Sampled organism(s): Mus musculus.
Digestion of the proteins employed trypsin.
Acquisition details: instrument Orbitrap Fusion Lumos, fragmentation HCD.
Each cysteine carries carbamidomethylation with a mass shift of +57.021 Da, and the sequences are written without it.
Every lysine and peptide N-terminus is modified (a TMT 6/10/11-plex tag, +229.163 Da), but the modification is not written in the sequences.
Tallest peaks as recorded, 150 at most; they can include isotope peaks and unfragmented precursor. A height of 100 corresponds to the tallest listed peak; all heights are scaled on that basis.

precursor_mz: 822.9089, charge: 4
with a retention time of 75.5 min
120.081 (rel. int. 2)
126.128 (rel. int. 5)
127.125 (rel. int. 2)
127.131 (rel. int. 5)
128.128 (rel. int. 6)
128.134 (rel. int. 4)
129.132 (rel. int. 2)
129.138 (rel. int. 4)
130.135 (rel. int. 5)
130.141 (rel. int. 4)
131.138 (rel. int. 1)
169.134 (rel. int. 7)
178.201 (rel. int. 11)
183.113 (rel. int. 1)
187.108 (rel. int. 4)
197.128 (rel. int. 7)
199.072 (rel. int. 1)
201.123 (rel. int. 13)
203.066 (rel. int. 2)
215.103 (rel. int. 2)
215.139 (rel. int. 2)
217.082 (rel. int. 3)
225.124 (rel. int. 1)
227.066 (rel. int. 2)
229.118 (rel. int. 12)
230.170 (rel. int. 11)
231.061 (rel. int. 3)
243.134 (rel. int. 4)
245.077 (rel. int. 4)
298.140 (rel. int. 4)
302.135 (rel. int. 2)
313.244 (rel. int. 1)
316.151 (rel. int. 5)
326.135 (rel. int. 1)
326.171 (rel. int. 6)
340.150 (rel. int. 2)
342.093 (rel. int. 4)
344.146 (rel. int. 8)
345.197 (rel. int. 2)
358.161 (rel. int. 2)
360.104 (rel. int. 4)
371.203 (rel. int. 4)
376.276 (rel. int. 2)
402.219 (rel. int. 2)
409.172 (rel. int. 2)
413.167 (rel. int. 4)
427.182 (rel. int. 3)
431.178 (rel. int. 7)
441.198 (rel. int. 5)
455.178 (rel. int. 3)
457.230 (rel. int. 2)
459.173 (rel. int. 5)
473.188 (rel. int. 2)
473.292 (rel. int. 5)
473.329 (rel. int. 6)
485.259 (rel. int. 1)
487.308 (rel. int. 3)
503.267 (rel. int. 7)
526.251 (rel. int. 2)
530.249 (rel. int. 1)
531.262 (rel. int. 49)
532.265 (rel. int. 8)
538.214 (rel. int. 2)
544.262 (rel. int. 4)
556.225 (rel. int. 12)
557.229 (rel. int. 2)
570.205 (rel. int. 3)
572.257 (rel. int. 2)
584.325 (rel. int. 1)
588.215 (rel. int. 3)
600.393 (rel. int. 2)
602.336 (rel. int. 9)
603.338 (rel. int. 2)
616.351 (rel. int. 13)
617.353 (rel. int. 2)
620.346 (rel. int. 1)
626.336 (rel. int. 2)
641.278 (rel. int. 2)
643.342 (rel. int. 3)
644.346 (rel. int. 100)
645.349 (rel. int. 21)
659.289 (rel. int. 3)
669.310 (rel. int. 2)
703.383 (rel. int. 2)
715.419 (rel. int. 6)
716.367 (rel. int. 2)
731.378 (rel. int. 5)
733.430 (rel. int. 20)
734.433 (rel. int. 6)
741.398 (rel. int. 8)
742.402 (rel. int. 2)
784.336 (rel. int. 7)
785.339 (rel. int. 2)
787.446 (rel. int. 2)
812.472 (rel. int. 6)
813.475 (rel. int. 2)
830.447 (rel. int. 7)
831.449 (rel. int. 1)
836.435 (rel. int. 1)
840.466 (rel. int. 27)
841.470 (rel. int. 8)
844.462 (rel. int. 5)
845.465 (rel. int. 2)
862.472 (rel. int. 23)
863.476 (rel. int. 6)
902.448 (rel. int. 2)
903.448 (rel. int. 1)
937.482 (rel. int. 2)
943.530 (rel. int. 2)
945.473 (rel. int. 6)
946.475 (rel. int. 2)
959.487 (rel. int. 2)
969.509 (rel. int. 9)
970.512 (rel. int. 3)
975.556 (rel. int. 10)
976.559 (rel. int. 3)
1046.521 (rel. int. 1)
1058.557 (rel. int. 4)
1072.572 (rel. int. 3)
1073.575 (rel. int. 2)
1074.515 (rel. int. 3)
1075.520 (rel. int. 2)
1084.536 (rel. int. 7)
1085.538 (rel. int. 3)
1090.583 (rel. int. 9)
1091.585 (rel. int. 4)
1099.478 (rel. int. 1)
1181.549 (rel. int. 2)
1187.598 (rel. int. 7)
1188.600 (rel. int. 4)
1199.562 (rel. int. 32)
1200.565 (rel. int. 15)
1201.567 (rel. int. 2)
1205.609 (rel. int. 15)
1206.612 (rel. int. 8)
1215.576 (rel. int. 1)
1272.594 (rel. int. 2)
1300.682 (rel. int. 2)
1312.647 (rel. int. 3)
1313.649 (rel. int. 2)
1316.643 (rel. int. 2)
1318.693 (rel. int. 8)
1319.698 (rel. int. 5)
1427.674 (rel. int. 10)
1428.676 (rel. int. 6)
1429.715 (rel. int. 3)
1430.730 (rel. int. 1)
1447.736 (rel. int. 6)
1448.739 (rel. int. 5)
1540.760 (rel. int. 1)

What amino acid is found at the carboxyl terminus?
L/I, leucine or isoleucine.

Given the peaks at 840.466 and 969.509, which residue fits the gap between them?
That is a gap of 129.043, so it matches glutamate (E) (residue mass 129.043).

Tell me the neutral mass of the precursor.
Result 3287.606 Da; calc: (m/z − 1.00728) × 4.

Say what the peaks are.
733.430 is y4+, 862.472 is y5+, 975.556 is y6+, 1090.583 is y7+, 1205.609 is y8+, 1318.693 is y9+, 1447.736 is y10+, 345.197 is b1+, 402.219 is b2+, 531.262 is b3+, 644.346 is b4+, 741.398 is b5+, 840.466 is b6+, 969.509 is b7+, 1084.536 is b8+, 1199.562 is b9+, 1312.647 is b10+, 1427.674 is b11+, 1540.760 is b12+, 243.134 is y2-H2O+, 358.161 is y3-H2O+, 715.419 is y4-H2O+, 844.462 is y5-H2O+, 1072.572 is y7-H2O+, 1187.598 is y8-H2O+, 1300.682 is y9-H2O+, 1429.715 is y10-H2O+, 626.336 is b4-H2O+, 1181.549 is b9-H2O+, 503.267 is a3+, 616.351 is a4+, 812.472 is a6+, 169.134 is int(PV-CO), 183.113 is int(LS-H2O), 187.108 is int(DV-CO), 197.128 is int(PV), 201.123 is int(LS), 203.066 is int(SD), 215.103 is int(DV), 217.082 is int(ED-CO), 227.066 is int(ED-H2O), 229.118 is int(VE), 231.061 is int(DD), 245.077 is int(ED), 298.140 is int(DLS-H2O), 302.135 is int(SDV), 316.151 is int(DLS), 326.135 is int(VED-H2O), 326.171 is int(PVE), 342.093 is int(EDD-H2O), 344.146 is int(VED), 360.104 is int(EDD), 431.178 is int(DLSD), 441.198 is int(PVED), 457.230 is int(DIDL), 459.173 is int(VEDD), 473.188 is int(EDDI), 473.292 is int(KD), 487.308 is int(EK), 556.225 is int(PVEDD), 584.325 is int(EKD-H2O), 600.393 is int(LEK), 602.336 is int(EKD), 669.310 is int(PVEDDI), 731.378 is int(EKDE), 230.170 is tag ion, 126.128 is reporter ion, 127.125 is reporter ion, 127.131 is reporter ion, 128.128 is reporter ion, 128.134 is reporter ion, 129.132 is reporter ion, 129.138 is reporter ion, 130.135 is reporter ion, 130.141 is reporter ion, 131.138 is reporter ion, 532.265 is b3+ M+1, 557.229 is int(PVEDD) M+1, 603.338 is int(EKD) M+1, 617.353 is a4+ M+1, 645.349 is b4+ M+1, 734.433 is y4+ M+1, 742.402 is b5+ M+1, 813.475 is a6+ M+1, 841.470 is b6+ M+1, 845.465 is y5-H2O+ M+1, 863.476 is y5+ M+1, 970.512 is b7+ M+1, 976.559 is y6+ M+1, 1073.575 is y7-H2O+ M+1, 1085.538 is b8+ M+1, 1091.585 is y7+ M+1, 1188.600 is y8-H2O+ M+1, 1200.565 is b9+ M+1, 1201.567 is b9+ M+2, 1206.612 is y8+ M+1, 1313.649 is b10+ M+1, 1319.698 is y9+ M+1, 1428.676 is b11+ M+1, 1430.730 is y10-H2O+ M+1, 1448.739 is y10+ M+1

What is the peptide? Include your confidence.
DGELPVEDDIDLSDVELDDLEKDEL - high, 99%
Further peaks fit a co-eluting peptide: AGEYSVTYDGFNTFTIPK/3 at m/z 823.43, with 376.276 is y1+, 473.329 is y2+, 836.435 is b6+, 937.482 is b7+, 1215.576 is b9+, 1272.594 is b10+